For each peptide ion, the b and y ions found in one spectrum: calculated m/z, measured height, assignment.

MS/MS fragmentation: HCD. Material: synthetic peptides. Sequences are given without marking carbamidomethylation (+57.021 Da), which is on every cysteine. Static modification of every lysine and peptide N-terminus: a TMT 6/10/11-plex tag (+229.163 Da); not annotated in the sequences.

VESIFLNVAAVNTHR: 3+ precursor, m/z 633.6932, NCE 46
175.119 36 y1
312.178 10 y2
329.239 17 b1
413.226 7 y3
458.281 37 b2
545.313 100 b3
626.337 11 y5
658.397 93 b4
697.374 23 y6
768.411 31 y7
805.466 69 b5
867.480 6 y8
918.550 12 b6
981.522 8 y9
1032.593 10 b7

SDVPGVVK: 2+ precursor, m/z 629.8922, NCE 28
317.202 9 b1
364.747 3 y5²⁺
376.276 23 y1
432.229 83 b2
475.344 15 y2
531.298 76 b3
628.350 4 b4
631.434 5 y4
685.372 4 b5
728.487 100 y5
784.440 11 b6
827.555 34 y6
883.509 10 b7
942.582 5 y7

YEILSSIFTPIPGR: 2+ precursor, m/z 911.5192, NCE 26
175.119 20 y1
232.140 5 y2
329.193 100 y3
393.234 67 b1
494.285 5 y9²⁺
522.276 98 b2
539.330 69 y5
635.360 83 b3
640.378 42 y6
748.444 75 b4
787.446 46 y7
835.476 34 b5
900.530 19 y8
922.508 23 b6
987.562 29 y9
1035.592 25 b7
1074.594 60 y10
1182.661 26 b8
1187.678 46 y11
1283.708 40 b9
1300.762 31 y12
1429.805 29 y13
1493.845 30 b11

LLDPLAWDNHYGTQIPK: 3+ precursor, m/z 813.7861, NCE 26
343.254 7 b1
376.276 10 y1
456.338 6 b2
473.328 100 y2
518.305 4 y7²⁺
571.365 61 b3
586.413 19 y3
586.835 15 y8²⁺
643.856 29 y9²⁺
701.370 5 y10²⁺
702.877 62 b10²⁺
714.471 10 y4
781.502 12 b5
784.409 61 b11²⁺
794.409 8 y11²⁺
812.920 19 b12²⁺
815.519 12 y5
829.928 4 y12²⁺
852.539 13 b6
863.444 12 b13²⁺
872.540 52 y6
927.473 31 b14²⁺
934.996 50 y14²⁺
984.015 47 b15²⁺
1035.604 25 y7
1038.619 3 b7
1049.052 6 y16²⁺
1153.646 10 b8
1267.688 8 b9

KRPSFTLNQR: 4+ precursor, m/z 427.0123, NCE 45
175.119 100 y1
248.515 6 b2³⁺
280.866 10 b3³⁺
294.218 17 b1²⁺
303.178 25 y2
309.876 8 b4³⁺
358.899 4 b5³⁺
372.268 7 b2²⁺
392.582 5 b6³⁺
417.220 54 y3
420.795 3 b3²⁺
464.311 9 b4²⁺
530.305 35 y4
537.845 8 b5²⁺
587.428 4 b1
631.352 22 y5
778.421 8 y6
865.453 8 y7
962.505 15 y8

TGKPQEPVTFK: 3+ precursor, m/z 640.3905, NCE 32
331.218 5 b1
373.252 27 b3²⁺
376.276 12 y1
388.239 2 b2
410.760 6 y5²⁺
485.808 14 b5²⁺
523.344 12 y2
550.329 100 b6²⁺
587.837 4 y8²⁺
598.856 8 b7²⁺
624.392 31 y3
648.390 20 b8²⁺
698.914 11 b9²⁺
723.460 7 y4
745.497 9 b3
772.448 5 b10²⁺
794.977 10 y10²⁺
820.513 63 y5
949.556 6 y6
970.609 3 b5
1099.651 9 b6
1174.667 18 y8
1295.772 2 b8